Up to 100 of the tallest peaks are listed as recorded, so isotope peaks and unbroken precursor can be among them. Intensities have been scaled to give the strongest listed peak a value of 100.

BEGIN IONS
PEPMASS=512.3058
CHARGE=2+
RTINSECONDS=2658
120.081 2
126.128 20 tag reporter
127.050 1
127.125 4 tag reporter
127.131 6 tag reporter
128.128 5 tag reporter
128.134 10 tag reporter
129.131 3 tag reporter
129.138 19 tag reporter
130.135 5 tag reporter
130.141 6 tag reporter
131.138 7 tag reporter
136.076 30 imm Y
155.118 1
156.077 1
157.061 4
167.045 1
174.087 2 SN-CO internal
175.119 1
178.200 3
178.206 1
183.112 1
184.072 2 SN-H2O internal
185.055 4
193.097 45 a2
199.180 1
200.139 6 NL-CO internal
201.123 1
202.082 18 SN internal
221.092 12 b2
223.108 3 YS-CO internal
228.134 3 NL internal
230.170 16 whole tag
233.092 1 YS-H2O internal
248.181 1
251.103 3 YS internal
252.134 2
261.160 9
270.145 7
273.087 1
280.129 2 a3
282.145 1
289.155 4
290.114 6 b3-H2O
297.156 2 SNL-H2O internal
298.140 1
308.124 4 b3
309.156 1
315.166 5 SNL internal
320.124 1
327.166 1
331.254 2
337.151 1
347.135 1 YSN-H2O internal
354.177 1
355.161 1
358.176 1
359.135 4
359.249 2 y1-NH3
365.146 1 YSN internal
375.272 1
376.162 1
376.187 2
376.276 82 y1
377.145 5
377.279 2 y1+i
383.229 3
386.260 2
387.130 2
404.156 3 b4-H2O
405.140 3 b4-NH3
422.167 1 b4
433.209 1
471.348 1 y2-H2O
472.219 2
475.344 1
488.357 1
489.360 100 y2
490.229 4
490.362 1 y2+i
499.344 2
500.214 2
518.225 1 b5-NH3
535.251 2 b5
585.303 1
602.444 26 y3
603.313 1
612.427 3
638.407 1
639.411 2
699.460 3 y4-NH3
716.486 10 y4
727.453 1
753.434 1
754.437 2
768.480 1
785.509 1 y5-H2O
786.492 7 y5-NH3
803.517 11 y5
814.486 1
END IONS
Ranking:
#1 GYSNLLK(tmt) | confident
Chemical formula: C44[13C]4H79N10[15N]O13; Precursor mass error: +0.7 ppm; Explained intensity: 82%; Protein: Probable ATP-dependent RNA helicase DDX5 (Ddx5, Q61656); Residues: 517-523

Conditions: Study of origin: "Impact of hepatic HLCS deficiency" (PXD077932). Organism: Mus musculus. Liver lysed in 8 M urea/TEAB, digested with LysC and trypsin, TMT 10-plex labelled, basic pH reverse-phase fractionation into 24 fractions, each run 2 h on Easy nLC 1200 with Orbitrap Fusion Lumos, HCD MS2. Experimental condition: run type: fraction series; material: liver; genotype: Hlcs floxed; time: 24 h fasted; tmt mix: eGFP-injected control and iCre-injected Hlcs liver knockout; fraction: 14. Digestion protease: trypsin. MS2 spectra: HCD, acquired on Orbitrap Fusion Lumos.